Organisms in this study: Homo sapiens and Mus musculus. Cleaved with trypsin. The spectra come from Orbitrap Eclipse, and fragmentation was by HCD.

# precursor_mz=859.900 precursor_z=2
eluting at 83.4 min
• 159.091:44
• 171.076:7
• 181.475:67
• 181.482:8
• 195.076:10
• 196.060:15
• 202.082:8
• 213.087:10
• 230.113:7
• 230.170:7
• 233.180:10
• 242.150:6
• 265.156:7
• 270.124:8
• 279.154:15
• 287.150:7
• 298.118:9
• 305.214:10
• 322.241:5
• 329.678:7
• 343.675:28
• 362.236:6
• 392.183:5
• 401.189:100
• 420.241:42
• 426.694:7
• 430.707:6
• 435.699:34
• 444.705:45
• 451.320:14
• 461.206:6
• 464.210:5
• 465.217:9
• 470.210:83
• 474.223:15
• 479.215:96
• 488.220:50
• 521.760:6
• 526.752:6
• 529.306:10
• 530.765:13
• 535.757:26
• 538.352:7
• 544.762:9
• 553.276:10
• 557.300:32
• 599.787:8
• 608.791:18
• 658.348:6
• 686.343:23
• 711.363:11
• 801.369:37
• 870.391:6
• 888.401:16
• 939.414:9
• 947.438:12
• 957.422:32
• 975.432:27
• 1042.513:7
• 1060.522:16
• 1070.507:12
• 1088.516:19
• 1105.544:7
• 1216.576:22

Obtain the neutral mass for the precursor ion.
Subtract 1.00728 from the m/z and multiply the result by 2: 1717.785 Da.

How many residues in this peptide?
Number of residues: 12.

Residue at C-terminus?
P (proline).

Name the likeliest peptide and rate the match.
[TMTpro]-DHEDSSLQWSNP
Probability: 0.99

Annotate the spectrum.
159.091 [imm(W)], 202.082 [internal SN], 213.087 [y2-NH3], 230.113 [y2], 242.150 [internal LQ], 305.214 [cleaved tag], 420.241 [b1], 479.215 [b6-H2O²⁺], 488.220 [b6²⁺], 529.306 [a2], 535.757 [b7-H2O²⁺], 544.762 [b7²⁺], 557.300 [b2], 599.787 [b8-H2O²⁺], 608.791 [b8²⁺], 658.348 [a3], 686.343 [b3], 801.369 [b4], 870.391 [b5-H2O], 888.401 [b5], 947.438 [a6], 957.422 [b6-H2O], 975.432 [b6], 1060.522 [a7], 1070.507 [b7-H2O], 1088.516 [b7], 1216.576 [b8]

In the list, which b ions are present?
b1, b2, b3, b4, b5, b6, b7 and b8.

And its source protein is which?
Cell adhesion molecule 3 (CADM3, Q8N126, Homo sapiens), residues 54 to 65; number of other genes with the same peptide: 1.

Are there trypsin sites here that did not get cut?
None present.